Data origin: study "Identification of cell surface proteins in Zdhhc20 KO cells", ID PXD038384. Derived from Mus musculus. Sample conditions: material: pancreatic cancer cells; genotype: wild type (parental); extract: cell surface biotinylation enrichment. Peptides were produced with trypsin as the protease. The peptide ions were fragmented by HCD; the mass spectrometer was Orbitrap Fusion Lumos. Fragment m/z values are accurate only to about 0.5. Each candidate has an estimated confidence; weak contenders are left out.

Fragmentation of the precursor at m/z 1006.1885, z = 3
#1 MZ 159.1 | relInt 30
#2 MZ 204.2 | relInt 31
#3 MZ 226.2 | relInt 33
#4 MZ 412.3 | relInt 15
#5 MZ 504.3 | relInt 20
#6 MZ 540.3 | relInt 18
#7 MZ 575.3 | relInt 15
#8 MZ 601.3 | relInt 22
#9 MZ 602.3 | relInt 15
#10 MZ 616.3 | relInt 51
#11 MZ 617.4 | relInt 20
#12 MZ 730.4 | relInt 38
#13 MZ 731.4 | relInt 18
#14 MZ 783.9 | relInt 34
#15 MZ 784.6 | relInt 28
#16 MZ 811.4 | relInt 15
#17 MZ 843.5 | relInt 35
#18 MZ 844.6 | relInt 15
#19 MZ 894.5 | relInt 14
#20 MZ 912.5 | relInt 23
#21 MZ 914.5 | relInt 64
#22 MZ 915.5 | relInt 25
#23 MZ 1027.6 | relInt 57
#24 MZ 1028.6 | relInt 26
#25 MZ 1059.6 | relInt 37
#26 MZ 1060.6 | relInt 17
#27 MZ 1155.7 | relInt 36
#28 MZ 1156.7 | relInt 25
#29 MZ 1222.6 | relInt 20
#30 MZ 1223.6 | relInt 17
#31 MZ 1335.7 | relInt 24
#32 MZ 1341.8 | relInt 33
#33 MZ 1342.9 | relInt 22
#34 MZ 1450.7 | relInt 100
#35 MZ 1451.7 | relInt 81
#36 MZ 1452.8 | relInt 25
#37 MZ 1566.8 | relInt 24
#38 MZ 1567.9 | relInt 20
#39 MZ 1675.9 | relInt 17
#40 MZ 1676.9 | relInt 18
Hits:
#1 SDRIEPLTFYLDPQWQLALNPSERK | 99%
Elemental formula: C137H210N36O41
Calculated monoisotopic mass: 3015.5454 Da
Precursor error: -0.6 ppm
Intensity explained: 83%
From protein: Ectonucleotide pyrophosphatase/phosphodiesterase family member 1 (Enpp1, P06802)
Protein's organism: Mus musculus
Observed mass: 3015.544 Da
Peak identities:
159.1 → W immonium
601.3 → b5
616.3 → y5
617.4 → y5+i
730.4 → y6
731.4 → y6+i
783.9 → y13²⁺
811.4 → b7
843.5 → y7
844.6 → y7+i
894.5 → b8-H2O
912.5 → b8
914.5 → y8
915.5 → y8+i
1027.6 → y9
1028.6 → y9+i
1059.6 → b9
1060.6 → b9+i
1155.7 → y10
1156.7 → y10+i
1222.6 → b10
1223.6 → b10+i
1335.7 → b11
1341.8 → y11
1342.9 → y11+i
1450.7 → b12
1451.7 → b12+i
1566.8 → y13
1567.9 → y13+i
1675.9 → b14
1676.9 → b14+i